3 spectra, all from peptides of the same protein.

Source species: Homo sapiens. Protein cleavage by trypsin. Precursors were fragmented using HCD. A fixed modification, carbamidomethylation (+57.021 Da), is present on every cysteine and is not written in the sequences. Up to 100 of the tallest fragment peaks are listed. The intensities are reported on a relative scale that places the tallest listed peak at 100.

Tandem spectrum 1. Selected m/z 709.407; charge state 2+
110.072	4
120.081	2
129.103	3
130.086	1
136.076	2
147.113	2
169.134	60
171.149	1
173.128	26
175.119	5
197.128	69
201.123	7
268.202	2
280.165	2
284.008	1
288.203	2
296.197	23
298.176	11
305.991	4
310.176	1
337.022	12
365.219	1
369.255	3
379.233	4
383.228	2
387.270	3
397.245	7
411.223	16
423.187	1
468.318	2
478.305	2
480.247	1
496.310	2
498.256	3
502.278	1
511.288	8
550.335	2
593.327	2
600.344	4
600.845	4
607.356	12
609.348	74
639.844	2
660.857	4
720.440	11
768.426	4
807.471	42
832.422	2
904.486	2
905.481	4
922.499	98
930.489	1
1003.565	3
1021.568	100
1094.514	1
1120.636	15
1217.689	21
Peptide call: SLPVVN(+0.98)SIGYVLR
Match confidence: near certain
Assigned peaks: 136.08 [immonium Y], 169.13 [int. PV-CO], 173.13 [a_2], 175.12 [y_1], 197.13 [int. PV], 201.12 [b_2], 280.17 [b_3-H2O], 288.20 [y_2], 296.20 [int. PVV], 298.18 [b_3], 379.23 [b_4-H2O], 387.27 [y_3], 397.25 [b_4], 411.22 [int. PVVN(+0.98)], 468.32 [a_5], 478.31 [b_5-H2O], 496.31 [b_5], 498.26 [int. PVVN(+0.98)S], 502.28 [y_9-H2O(2+)], 511.29 [y_9(2+)], 550.34 [y_4], 593.33 [b_6-H2O], 600.34 [y_11-H2O(2+)], 600.85 [y_11-H2O(2+) iso1], 607.36 [y_5], 609.35 [y_11(2+)], 720.44 [y_6], 807.47 [y_7], 904.49 [y_8-H2O], 922.50 [y_8], 1003.57 [y_9-H2O], 1021.57 [y_9], 1120.64 [y_10], 1217.69 [y_11]

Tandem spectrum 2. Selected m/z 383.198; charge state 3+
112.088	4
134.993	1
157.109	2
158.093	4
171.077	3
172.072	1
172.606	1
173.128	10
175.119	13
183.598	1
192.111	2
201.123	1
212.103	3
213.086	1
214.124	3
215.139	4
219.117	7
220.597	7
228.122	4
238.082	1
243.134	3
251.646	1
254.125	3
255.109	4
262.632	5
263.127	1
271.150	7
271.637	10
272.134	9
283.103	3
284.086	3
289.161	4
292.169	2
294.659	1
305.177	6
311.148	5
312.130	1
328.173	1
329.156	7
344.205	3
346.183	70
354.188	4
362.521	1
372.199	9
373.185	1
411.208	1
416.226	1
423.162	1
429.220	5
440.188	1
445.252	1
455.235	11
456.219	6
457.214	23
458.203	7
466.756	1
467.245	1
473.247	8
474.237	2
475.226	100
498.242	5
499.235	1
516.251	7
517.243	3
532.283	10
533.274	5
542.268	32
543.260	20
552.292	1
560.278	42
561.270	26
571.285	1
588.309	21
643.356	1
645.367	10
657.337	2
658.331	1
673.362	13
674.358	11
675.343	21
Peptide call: RNTTSLEGNR
Match confidence: near certain
Assigned peaks: 112.09 [immonium R-NH3], 157.11 [y_1-H2O], 158.09 [y_1-NH3], 172.07 [int. GN], 173.13 [int. SL-CO], 175.12 [y_1], 201.12 [int. SL], 215.14 [int. LE-CO], 228.12 [b_4-H2O(2+)], 243.13 [int. LE], 254.13 [b_2-NH3], 271.15 [b_2], 271.64 [b_5-H2O(2+)], 272.13 [y_2-NH3], 289.16 [y_2], 294.66 [y_5(2+)], 328.17 [y_3-H2O], 329.16 [y_3-NH3], 344.21 [a_3], 346.18 [y_3], 354.19 [b_3-H2O], 372.20 [b_3], 445.25 [a_4], 455.24 [b_4-H2O], 456.22 [b_4-NH3], 457.21 [y_4-H2O], 458.20 [y_4-NH3], 473.25 [b_4], 475.23 [y_4], 532.28 [a_5], 542.27 [b_5-H2O], 560.28 [b_5], 571.29 [y_5-NH3], 588.31 [y_5], 645.37 [a_6], 657.34 [y_6-H2O], 673.36 [b_6], 675.34 [y_6]

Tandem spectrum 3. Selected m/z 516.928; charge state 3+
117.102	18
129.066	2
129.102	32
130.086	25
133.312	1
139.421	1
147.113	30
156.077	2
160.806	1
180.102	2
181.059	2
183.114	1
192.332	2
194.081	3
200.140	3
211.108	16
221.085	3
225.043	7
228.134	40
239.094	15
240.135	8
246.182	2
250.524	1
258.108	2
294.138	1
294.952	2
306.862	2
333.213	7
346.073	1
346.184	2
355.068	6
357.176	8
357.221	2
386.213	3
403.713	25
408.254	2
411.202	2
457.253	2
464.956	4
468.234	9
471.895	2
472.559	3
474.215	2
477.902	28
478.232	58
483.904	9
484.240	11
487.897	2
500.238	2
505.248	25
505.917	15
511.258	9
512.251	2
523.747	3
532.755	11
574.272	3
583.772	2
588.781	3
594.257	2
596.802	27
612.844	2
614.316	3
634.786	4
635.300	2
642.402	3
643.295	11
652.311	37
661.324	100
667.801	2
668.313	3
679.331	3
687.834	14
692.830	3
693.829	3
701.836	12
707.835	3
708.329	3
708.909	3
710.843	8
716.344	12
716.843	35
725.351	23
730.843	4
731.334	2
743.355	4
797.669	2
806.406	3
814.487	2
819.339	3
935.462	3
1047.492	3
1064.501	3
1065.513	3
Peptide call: VQEKEEGRMESVK
Match confidence: near certain
Assigned peaks: 129.10 [y_1-H2O], 130.09 [y_1-NH3], 147.11 [y_1], 200.14 [a_2], 211.11 [b_2-NH3], 228.13 [b_2], 246.18 [y_2], 258.11 [int. QE], 333.21 [y_3], 357.18 [b_3], 403.71 [y_7(2+)], 468.23 [y_8(2+)], 474.22 [int. EGRM], 483.90 [y_12(3+)], 484.24 [y_12(3+) iso1], 523.75 [y_9-H2O(2+)], 532.76 [y_9(2+)], 596.80 [y_10(2+)], 614.32 [b_5], 643.30 [b_11-H2O(2+)], 661.32 [y_11(2+)], 692.83 [b_12-H2O(2+)], 701.84 [b_12(2+)], 716.34 [y_12-H2O(2+)], 716.84 [y_12-NH3(2+)], 725.35 [y_12(2+)], 743.36 [b_6], 935.46 [y_8], 1064.50 [y_9], 1065.51 [y_9 iso1]

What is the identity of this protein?
Sex comb on midleg-like protein 4 (SCML4, Q8N228).

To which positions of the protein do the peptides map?
SLPVVNSIGYVLR (175-187), VQEKEEGRMESVK (217-229), RNTTSLEGNR (314-323).

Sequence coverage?
36 of 414 residues covered (9%).